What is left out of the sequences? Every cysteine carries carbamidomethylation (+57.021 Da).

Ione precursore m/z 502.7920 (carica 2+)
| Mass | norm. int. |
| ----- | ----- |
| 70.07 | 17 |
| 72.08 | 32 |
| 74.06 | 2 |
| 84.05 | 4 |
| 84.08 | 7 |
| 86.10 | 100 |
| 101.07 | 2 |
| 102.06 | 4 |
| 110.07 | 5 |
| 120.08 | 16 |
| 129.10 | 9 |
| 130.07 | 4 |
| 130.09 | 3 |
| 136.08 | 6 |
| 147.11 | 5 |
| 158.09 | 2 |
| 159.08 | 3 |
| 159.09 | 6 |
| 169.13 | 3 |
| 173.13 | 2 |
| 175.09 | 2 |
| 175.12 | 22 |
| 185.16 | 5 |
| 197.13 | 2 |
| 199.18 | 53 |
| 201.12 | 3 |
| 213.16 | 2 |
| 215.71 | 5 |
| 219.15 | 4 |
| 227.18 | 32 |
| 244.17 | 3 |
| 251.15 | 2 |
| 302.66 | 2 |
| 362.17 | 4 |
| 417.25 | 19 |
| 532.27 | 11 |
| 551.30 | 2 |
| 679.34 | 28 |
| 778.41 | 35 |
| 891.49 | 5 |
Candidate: LLVFDLER
Confidence: secure
Elemental formula: C47H77N11O13; Explained intensity: 79%; Bonds covered: 6 of 7; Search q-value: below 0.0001; Source protein: Adenylyltransferase and sulfurtransferase MOCS3 homolog (EmuJ_000253400, A0A087W2D5); Position in protein: 276-283; Species: Echinococcus multilocularis
Interpreted peaks: 72.08 (Imm-V), 84.05 (Imm-E-H2O), 86.10 (Imm-L/I), 102.06 (Imm-E), 120.08 (Imm-F), 158.09 (y1-NH3), 175.12 (y1), 185.16 (LV-CO internal), 199.18 (a2), 213.16 (LV internal), 227.18 (b2), 362.17 (VFD internal), 417.25 (y3), 532.27 (y4), 679.34 (y5), 778.41 (y6), 891.49 (y7)

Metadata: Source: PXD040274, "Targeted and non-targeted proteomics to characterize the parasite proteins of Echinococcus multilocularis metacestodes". Species of origin: Echinococcus multilocularis. Sample details: material: metacestode vesicle tissue; method: nanoLC C18, Q Exactive, data-dependent label-free. Enzyme: trypsin. Fragmentation mode: HCD.